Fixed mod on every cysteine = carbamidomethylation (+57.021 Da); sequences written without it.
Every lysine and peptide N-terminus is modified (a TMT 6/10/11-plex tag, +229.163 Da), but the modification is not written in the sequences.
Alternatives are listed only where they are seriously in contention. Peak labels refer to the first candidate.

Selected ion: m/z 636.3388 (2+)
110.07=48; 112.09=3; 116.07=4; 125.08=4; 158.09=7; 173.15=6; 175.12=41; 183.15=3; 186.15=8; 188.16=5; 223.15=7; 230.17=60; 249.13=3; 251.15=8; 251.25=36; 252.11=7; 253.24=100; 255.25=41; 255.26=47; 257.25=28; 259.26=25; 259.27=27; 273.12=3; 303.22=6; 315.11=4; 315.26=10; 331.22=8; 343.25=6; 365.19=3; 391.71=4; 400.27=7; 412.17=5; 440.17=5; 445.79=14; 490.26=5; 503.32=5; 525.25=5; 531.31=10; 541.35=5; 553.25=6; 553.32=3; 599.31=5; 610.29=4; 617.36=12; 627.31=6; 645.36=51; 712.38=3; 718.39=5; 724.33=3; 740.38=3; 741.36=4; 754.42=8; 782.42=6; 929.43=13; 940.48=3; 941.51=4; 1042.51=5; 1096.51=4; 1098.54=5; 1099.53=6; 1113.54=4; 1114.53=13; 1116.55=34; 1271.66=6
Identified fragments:
| m/z | ion |
|---|---|
| 175.12 | y1 +R |
| 490.26 | y4 +LSD |
| 627.31 | y5 +H |
| 741.36 | y6 +N |
| 929.43 | y8 +GM |
| 343.25 | b1 +L |
| 400.27 | b2 +G |
| 531.31 | b3 +M |
| 645.36 | b4 +N |
| 782.42 | b5 +H |
| 391.71 | b5^2 |
| 158.09 | y1-17 |
| 273.12 | y2-17 |
| 724.33 | y6-17 |
| 315.26 | a1 |
| 503.32 | a3 |
| 617.36 | a4 |
| 754.42 | a5 |
| 365.19 | int. NHL |
| 440.17 | int. GMNH |
| 110.07 | Imm-H |
| 112.09 | Imm-R-17 |
| 230.17 | cleaved tag |
Assignment: LGMNHLSDR, very strong, 99%
Mods: only the fixed ones
Chemical formula: C50[13C]4H91N16[15N]O16S
Calculated monoisotopic mass: 1270.6655 Da
Precursor error: -1.9 ppm
Share of listed intensity explained: 38%
From protein: Vitellinogen open beta-sheet domain-containing protein (MGAL_10B011716, A0A8B6HL13)
Location: 921-929
Species: Mytilus galloprovincialis
Order not shown by the fragments: L6-D8

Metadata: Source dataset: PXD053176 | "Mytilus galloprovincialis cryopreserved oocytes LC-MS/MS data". Derived from Mytilus galloprovincialis. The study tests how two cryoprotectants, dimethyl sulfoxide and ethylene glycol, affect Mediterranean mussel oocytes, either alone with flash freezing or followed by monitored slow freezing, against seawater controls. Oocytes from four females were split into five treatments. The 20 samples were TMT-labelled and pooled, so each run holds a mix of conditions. Sample details: material: oocytes; multiplexed conditions: seawater control, DMSO 1.5 M, ethylene glycol 1.5 M, each cryoprotectant with flash freezing or monitored slow freezing; fraction: 5. Digest: trypsin. For these measurements the instrument was LTQ Orbitrap Elite.